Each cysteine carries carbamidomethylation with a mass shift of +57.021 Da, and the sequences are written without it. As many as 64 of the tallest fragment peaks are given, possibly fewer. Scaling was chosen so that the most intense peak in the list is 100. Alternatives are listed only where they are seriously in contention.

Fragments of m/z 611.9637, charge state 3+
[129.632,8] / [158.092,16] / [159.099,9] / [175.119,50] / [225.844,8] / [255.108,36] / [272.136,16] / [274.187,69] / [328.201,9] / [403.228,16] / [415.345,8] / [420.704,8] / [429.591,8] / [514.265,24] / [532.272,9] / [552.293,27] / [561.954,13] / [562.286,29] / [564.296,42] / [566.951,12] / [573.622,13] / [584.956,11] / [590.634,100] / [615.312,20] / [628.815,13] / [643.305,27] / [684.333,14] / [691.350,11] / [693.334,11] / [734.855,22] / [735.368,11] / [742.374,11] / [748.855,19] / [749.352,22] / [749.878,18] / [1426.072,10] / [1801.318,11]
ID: DRLEEVREQM[+15.9949]EEVR, probability 99%
Mods: oxidation on M10; Molecular formula: C73H124N24O29S; Theoretical neutral mass: 1832.8687 Da; Precursor mass error: +0.3 ppm; Backbone bonds with an ion: 9 of 13; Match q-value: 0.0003; Observed mass: 1832.869 Da; Stretches of unproven order: L3-E4, R7-M10
Assigned peaks: 158.09 = y1-NH3, 175.12 = y1, 255.11 = b2-NH3, 272.14 = b2, 274.19 = y2, 403.23 = y3, 514.27 = b4, 532.27 = y4, 573.62 = y13^3, 590.63 = p-CH4SO^3, 615.31 = a5, 643.31 = b5, 742.37 = b6

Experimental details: The sample was prepared from Rattus rattus. Bone decalcified in 10% formic acid; the insoluble pellet was extracted with guanidine hydrochloride, buffer-exchanged, reduced, alkylated, trypsin-digested and C18-desalted; nanoLC-MS/MS on a Q Exactive Plus with a top-10 DDA method. Sample details: material: limb bone; extract: acid-insoluble guanidine hydrochloride extract. Proteins were digested with trypsin.